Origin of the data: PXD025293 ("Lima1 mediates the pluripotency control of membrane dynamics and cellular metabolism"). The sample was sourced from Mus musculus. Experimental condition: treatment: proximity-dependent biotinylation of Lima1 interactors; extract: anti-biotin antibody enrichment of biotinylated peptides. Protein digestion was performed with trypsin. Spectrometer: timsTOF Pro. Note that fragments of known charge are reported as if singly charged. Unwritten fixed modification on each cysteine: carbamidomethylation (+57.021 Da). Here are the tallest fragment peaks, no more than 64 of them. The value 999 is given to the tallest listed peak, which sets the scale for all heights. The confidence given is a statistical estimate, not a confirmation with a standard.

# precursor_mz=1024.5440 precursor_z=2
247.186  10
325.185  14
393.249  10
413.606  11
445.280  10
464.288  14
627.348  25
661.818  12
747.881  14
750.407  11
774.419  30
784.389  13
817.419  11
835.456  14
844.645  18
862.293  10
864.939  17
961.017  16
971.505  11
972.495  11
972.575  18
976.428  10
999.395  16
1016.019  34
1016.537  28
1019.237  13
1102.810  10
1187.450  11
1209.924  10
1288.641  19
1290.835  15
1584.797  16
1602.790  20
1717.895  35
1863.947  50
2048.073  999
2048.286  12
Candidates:
  LAFLNQFHFGVFYAFVK (highly likely, 90%)
Modified residues: none
Molecular formula: C105H142N22O21
Monoisotopic mass: 2047.0720 Da
Matched intensity: 76%
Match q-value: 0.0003
Protein match: V-type proton ATPase subunit d 1 (Atp6v0d1, P51863)
Species: Mus musculus
Stretches of unproven order: L1-A2, F3-L4, N5-H8, F9-V11, F15-K17
Assignments: 393.249 (y3); 445.280 (b4); 464.288 (y4); 627.348 (y5); 774.419 (y6); 784.389 (b13-NH3²⁺); 817.419 (b7-NH3); 971.505 (b8); 1016.019 (p-NH3²⁺); 1584.797 (b13); 1863.947 (y15); 2048.073 (p)